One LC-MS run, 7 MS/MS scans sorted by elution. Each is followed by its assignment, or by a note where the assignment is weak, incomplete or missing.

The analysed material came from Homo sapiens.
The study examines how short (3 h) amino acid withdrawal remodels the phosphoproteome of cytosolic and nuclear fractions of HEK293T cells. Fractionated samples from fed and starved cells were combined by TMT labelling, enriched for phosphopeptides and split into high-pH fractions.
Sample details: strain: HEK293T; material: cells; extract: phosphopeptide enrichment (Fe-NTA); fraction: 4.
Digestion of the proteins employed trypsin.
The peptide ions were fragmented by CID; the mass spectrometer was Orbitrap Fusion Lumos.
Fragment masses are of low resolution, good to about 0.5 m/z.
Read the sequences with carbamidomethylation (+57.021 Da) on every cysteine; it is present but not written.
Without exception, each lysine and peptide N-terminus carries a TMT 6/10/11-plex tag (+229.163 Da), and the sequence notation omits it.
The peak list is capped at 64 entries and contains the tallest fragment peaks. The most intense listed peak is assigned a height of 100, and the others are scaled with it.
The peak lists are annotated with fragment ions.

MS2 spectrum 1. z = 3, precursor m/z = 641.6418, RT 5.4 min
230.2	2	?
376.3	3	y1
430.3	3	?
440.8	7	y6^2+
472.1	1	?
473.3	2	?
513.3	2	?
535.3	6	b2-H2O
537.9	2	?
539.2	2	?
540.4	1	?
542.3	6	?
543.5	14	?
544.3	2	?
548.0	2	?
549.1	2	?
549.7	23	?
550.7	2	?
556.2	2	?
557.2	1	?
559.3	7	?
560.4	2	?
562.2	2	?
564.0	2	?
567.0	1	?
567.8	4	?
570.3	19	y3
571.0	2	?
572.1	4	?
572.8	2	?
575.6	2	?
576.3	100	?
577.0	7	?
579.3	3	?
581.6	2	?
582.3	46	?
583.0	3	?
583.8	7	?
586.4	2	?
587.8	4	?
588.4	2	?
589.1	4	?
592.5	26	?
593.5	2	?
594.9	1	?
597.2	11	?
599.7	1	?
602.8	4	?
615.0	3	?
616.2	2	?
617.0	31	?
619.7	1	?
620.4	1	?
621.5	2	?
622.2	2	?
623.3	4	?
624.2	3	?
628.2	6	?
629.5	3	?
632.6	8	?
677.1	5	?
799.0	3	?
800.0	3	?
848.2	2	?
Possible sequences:
* S(+79.97)RS(+79.97)RS(+79.97)PGRPPK 65%

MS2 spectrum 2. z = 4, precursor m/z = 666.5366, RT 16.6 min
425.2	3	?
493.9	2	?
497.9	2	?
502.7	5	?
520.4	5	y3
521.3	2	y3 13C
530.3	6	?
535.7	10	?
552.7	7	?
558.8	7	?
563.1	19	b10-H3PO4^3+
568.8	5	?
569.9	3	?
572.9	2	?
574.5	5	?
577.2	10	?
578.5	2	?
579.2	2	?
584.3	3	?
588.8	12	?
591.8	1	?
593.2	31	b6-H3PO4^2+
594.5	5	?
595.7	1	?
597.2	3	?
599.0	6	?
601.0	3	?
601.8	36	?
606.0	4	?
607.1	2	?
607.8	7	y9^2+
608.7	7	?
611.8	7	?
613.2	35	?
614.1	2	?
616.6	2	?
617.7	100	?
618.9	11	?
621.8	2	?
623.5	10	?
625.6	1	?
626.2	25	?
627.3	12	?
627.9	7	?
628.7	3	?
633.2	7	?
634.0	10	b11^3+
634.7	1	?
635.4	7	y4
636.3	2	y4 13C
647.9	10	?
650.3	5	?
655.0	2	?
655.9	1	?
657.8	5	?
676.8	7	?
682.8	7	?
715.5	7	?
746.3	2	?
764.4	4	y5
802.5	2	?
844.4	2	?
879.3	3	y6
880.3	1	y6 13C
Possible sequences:
* KFDHES(+79.97)S(+79.97)PGT(+79.97)DEDKSG 80%

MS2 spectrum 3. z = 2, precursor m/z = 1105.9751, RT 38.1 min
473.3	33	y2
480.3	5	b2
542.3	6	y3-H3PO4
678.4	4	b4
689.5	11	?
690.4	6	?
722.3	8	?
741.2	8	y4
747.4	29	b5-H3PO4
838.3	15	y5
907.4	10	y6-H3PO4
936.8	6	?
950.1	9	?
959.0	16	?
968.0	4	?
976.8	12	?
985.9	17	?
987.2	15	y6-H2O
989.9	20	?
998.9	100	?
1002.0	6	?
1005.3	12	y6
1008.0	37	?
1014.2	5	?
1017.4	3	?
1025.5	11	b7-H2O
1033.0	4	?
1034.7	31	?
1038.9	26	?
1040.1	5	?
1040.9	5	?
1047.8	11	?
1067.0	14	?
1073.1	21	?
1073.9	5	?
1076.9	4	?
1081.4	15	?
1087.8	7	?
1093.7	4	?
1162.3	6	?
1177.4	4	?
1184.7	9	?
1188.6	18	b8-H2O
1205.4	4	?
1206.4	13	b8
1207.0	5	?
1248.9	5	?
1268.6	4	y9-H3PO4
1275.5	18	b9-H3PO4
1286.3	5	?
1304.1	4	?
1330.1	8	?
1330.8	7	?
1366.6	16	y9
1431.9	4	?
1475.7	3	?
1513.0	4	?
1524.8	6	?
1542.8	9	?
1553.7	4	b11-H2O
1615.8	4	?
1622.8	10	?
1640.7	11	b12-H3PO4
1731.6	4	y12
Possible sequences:
* YSPTS(+79.97)PTYS(+79.97)PTS(+79.97)PK 80%
* YSPTS(+79.97)PTYS(+79.97)PT(+79.97)SPK 10%

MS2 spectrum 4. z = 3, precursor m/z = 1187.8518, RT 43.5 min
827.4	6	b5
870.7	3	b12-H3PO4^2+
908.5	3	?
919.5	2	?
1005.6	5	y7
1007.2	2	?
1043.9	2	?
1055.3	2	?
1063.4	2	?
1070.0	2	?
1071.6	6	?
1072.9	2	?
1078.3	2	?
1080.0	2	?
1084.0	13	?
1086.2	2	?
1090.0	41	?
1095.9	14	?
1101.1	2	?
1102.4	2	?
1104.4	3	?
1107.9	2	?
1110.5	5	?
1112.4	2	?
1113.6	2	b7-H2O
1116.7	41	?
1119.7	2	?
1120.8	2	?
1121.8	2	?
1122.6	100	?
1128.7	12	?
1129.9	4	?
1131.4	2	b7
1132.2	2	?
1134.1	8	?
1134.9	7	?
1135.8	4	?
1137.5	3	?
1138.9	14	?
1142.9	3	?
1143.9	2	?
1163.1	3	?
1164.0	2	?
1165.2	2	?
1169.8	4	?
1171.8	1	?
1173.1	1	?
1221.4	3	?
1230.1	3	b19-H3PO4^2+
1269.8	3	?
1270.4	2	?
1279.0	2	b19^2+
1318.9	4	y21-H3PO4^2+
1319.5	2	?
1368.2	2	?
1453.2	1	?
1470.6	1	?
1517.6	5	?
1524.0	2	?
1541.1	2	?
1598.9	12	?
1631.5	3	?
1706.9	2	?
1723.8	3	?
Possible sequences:
* RGLRDS(+79.97)HS(+79.97)S(+79.97)EEDEASSQTDLSQTISK 45%
* RGLRDS(+79.97)HS(+79.97)SEEDEAS(+79.97)SQTDLSQTISK 5%
* RGLRDS(+79.97)HSS(+79.97)EEDEAS(+79.97)SQTDLSQTISK 5%

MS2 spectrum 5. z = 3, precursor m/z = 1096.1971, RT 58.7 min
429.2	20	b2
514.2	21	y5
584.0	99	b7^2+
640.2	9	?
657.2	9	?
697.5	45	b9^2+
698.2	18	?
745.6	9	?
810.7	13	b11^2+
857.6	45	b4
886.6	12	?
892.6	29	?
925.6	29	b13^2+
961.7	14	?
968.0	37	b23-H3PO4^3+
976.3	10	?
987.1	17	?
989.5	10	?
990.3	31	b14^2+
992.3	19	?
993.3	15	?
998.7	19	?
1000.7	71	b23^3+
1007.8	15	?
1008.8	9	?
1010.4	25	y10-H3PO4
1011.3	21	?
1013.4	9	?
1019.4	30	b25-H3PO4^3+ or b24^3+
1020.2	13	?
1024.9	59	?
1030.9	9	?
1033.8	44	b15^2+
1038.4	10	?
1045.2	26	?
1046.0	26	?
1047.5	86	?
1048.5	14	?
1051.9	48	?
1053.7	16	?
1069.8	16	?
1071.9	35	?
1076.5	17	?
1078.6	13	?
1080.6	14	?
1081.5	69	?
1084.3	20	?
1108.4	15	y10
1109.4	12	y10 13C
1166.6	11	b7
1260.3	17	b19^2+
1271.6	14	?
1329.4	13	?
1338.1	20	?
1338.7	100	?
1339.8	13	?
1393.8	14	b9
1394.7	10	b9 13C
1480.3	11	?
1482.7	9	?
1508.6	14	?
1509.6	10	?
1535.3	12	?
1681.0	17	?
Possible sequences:
* QAAKPPDLNPETEESIPSRSS(+79.97)PEGPD 80%
* QAAKPPDLNPETEESIPSRS(+79.97)SPEGPD 15%

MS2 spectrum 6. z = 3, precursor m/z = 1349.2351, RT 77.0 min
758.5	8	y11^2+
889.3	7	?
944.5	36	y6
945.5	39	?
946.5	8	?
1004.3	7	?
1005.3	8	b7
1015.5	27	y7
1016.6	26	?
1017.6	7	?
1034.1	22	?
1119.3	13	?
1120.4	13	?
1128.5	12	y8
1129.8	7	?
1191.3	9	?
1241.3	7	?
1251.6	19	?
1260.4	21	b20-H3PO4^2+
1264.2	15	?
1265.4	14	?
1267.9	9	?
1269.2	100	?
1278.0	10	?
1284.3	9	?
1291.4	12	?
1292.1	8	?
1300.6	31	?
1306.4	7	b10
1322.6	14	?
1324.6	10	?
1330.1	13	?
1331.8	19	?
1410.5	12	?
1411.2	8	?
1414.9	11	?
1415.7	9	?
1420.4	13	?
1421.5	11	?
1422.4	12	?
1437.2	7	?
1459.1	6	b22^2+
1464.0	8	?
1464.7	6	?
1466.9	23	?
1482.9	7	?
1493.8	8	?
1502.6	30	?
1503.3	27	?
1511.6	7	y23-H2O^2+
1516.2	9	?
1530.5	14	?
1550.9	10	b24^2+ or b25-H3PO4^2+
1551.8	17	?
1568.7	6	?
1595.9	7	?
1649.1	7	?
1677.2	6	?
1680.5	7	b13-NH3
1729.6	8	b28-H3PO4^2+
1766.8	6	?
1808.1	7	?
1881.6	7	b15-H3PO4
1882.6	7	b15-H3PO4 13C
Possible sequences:
* ASQ(+0.98)EEDDDADDFES(+79.97)DYEEESYHLAPEEVNK isolated at M+1 40%
* ASQEEDDDADDFES(+79.97)DYEEESYHLAPEEVNK isolated at M+2 30%
* ASQEEDDDADDFESDYEEES(+79.97)YHLAPEEVNK isolated at M+2 10%
* ASQEEDDDADDFES(+79.97)DYEEESYHLAPEEVN(+0.98)K isolated at M+1 5%

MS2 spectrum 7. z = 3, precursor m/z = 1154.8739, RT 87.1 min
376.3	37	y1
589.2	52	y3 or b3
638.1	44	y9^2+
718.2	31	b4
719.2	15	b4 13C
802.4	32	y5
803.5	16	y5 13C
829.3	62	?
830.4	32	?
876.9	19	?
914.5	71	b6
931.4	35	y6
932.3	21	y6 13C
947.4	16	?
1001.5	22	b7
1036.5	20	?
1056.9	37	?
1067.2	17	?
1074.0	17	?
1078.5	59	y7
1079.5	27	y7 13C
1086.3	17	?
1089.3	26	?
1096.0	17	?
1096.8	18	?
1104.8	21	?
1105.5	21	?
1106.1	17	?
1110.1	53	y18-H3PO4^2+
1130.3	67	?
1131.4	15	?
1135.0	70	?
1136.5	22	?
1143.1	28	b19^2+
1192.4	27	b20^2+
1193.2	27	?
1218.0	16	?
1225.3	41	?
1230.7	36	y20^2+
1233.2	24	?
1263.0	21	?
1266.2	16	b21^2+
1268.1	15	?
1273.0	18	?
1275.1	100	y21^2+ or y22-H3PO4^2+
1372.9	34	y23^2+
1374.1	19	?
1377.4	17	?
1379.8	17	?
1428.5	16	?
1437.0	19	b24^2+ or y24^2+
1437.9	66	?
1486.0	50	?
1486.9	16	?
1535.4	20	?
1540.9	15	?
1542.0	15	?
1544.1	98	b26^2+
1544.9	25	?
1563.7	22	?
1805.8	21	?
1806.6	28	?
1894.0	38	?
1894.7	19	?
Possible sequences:
* TEEEPVSGSSGS(+79.97)WDQSSQPVFENVNVK isolated at M+1 20%
* TEEEPVSGSSGSWDQSS(+79.97)QPVFENVNVK isolated at M+1 20%
* TEEEPVSGSS(+79.97)GSWDQSSQPVFENVNVK isolated at M+1 15%
* TEEEPVSGSSGSWDQS(+79.97)SQPVFENVNVK isolated at M+1 15%